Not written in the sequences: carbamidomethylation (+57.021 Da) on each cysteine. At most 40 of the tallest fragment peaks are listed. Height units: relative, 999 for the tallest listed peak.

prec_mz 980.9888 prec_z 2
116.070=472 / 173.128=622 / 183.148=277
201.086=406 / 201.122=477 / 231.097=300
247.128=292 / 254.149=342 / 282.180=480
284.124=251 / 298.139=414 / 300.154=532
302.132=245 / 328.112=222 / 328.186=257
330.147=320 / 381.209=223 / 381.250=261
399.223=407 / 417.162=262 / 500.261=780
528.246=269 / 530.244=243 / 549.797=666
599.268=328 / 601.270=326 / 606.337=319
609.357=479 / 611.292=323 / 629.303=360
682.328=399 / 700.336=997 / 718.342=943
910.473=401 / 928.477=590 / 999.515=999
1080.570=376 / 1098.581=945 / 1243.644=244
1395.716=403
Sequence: EAVVM(+15.99)TAPIAVLDTEASLD
How sure: 0.90
Chemical formula: C84H141N19O32S; Monoisotopic mass: 1959.9711 Da; Share of listed intensity explained: 65%; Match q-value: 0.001; Protein's organism: Methanococcus maripaludis; Specificity: one end was not made by the enzyme
Ions assigned:
int(SL-CO) 173.13
b(2) 201.09
int(SL) 201.12
int(TE) 231.10
y(2) 247.13
int(API) 282.18
int(TEA-H2O) 284.12
b(3) 300.15
int(TEA) 302.13
int(VLD) 328.19
b(4)-H2O 381.21
int(PIAV) 381.25
b(4) 399.22
int(DTEA) 417.16
b(5)-H2O 528.25
int(PIAVLD) 609.36
b(7)-H2O 700.34
b(7) 718.34
b(9)-H2O 910.47
b(9) 928.48
b(10) 999.52
b(11)-H2O 1080.57
b(11) 1098.58
y(12) 1243.64

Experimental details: The biological source of the sample is Methanococcus maripaludis. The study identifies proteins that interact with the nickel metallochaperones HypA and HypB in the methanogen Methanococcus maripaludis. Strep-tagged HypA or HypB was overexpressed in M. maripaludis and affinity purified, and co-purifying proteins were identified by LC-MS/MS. Recorded for this sample: material: Strep-Tactin affinity-purified protein complexes. Digest: trypsin. The data come from Orbitrap Fusion Lumos.